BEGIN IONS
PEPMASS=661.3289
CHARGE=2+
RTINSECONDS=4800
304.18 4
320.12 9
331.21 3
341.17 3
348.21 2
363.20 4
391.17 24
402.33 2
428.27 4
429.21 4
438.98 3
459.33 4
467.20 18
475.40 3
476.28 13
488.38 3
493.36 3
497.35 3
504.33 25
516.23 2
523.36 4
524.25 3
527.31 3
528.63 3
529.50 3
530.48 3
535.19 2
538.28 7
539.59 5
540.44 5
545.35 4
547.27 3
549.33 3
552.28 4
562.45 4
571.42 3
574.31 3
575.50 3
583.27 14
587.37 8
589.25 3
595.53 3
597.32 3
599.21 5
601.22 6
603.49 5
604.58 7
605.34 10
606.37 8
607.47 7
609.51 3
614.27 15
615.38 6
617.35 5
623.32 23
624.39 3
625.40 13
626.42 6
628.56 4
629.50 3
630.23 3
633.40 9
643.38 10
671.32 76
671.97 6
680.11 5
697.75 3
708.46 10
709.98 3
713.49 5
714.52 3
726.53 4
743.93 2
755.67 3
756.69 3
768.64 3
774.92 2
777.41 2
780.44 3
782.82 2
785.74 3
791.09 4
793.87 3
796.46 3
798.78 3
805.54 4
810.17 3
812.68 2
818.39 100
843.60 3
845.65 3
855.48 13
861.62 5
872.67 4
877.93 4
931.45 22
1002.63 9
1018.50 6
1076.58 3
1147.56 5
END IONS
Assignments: 304.18 -> y2; 320.12 -> b3; 363.20 -> a4; 391.17 -> b4; 467.20 -> y3; 476.28 -> a5; 504.33 -> b5; 583.27 -> y9++; 614.27 -> y4; 615.38 -> y4 13C; 623.32 -> a6; 671.32 -> y5; 708.46 -> b7; 818.39 -> y6; 855.48 -> b8; 931.45 -> y7; 1002.63 -> y8; 1018.50 -> b9
Proposed sequence: GVYAIFGFYER (near certain)
PTMs: none; Chemical formula: C65H88N14O16; Precursor error: -5.3 ppm; Intensity explained: 55%; Neutral mass: 1320.643 Da; Residues the ladder does not order: G1-V2, E10-R11

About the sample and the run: The study's record names Mus musculus and Rattus norvegicus. Sample details: method: Orbitrap Elite, nanoLC-MS/MS, CID top-10, positive; genotype: wild type; treatment: affinity purification with anti-GluA1-4 antibody mix. Enzyme used for proteolysis: trypsin. Fragmentation type: CID. The fragment scans are low resolution (about ±0.5 m/z).